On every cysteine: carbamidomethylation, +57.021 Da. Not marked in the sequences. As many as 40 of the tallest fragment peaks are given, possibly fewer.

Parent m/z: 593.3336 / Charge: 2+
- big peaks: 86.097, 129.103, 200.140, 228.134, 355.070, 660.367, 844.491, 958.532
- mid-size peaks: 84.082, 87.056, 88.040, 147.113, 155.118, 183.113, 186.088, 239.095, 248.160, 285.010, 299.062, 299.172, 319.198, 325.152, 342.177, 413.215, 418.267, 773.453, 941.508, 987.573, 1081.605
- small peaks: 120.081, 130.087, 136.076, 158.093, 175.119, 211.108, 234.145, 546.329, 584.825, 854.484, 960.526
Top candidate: NLNAINQVATK - very high, 99%
Modified residues: none | Theoretical neutral mass: 1184.6513 Da | Mass error: +1.1 ppm | Bonds covered: 9 of 10 | Residues whose order the peaks leave open: N1-L2
Labelled peaks: 200.140 = a2; 958.532 = y9; 228.134 = b2; 86.097 = immonium L/I; 129.103 = y1-18; 660.367 = y6; 844.491 = y8; 773.453 = y7; 413.215 = b4; 87.056 = a1; 342.177 = b3; 147.113 = y1; 319.198 = y3; 248.160 = y2; 941.508 = y9-17; 84.082 = immonium K-17; 418.267 = y4; 299.172 = LNA internal; 325.152 = b3-17; 186.088 = NA internal; 211.108 = b2-17; 130.087 = y1-17; 584.825 = p-17^2+; 546.329 = y5; 158.093 = NA-28 internal

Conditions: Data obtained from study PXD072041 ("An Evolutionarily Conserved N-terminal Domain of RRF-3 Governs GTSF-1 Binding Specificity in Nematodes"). Species in the dataset: Caenorhabditis briggsae and Pristionchus pacificus. Sample conditions: material: whole animals (gravid adults); genotype: wild type; treatment: IgG control (rabbit IgG); time: adult; extract: immunoprecipitation. Enzyme: trypsin. Spectra were acquired by HCD fragmentation; the instrument was Q Exactive Plus.